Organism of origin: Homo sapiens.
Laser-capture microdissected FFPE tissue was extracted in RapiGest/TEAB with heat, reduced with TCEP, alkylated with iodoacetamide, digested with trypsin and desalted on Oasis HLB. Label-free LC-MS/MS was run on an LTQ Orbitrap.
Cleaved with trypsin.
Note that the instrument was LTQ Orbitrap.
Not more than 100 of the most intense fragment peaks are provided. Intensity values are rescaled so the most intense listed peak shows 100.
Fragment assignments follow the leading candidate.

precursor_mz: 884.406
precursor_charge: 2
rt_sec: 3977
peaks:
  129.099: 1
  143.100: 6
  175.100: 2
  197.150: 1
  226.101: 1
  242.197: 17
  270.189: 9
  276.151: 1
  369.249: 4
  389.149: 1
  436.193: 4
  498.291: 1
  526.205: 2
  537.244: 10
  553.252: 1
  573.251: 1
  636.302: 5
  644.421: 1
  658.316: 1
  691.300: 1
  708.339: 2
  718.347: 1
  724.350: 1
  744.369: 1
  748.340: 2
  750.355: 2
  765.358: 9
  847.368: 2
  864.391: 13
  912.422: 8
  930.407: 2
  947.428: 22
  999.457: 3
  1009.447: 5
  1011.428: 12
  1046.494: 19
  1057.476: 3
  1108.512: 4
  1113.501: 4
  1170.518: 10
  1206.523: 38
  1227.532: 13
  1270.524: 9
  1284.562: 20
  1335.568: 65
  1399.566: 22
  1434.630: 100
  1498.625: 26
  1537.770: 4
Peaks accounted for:
ion	m/z
y(3) +C(+57.02)TR	436.193
y(4) +T	537.244
y(5) +V	636.302
y(6) +N	750.355
y(7) +N	864.391
y(8) +M(+15.99)	1011.428
y(10) +C(+57.02)V	1270.524
y(11) +E	1399.566
y(12) +V	1498.625
b(3) +(+57.02)-LVV	369.249
b(4) +E	498.291
b(5) +C(+57.02)	658.316
y(7)-NH3	847.368
y(8)-CH4SO	947.428
y(9)-CH4SO	1046.494
y(10)-CH4SO	1206.523
y(11)-CH4SO	1335.568
y(12)-CH4SO	1434.630
Hits:
#1 (+57.02)-LVVEC(+57.02)VM(+15.99)NNVTC(+57.02)TR (likely, 75%)